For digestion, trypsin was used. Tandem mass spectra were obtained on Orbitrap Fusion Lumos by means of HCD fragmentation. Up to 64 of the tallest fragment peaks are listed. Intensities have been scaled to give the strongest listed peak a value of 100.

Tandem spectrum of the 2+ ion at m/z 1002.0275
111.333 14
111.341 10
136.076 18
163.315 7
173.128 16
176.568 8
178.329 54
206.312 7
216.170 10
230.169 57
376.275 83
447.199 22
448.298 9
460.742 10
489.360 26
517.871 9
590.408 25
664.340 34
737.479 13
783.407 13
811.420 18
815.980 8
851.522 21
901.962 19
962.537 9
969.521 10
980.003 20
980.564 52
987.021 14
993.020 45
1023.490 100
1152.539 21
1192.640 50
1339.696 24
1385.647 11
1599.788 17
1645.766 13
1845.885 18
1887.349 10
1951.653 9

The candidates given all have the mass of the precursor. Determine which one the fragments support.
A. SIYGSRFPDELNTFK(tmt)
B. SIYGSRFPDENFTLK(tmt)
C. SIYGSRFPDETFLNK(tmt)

B
Matching the b and y ions to the spectrum gives 10 for A, 13 for B and 10 for C.

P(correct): 0.99
Fragment assignments:
ion	m/z
y1 +K(tmt)	376.28
y2 +L	489.36
y3 +T	590.41
y4 +F	737.48
y5 +N	851.52
y6 +E	980.56
y8 +PD	1192.64
y9 +F	1339.70
y13^2	901.96
b6	664.34
b7 +F	811.42
b9 +PD	1023.49
b10 +E	1152.54
y6-H2O	962.54
y11-NH3^2	783.41
a2	173.13
prec-H2O^2	993.02
imm(Y)	136.08
whole tag	230.17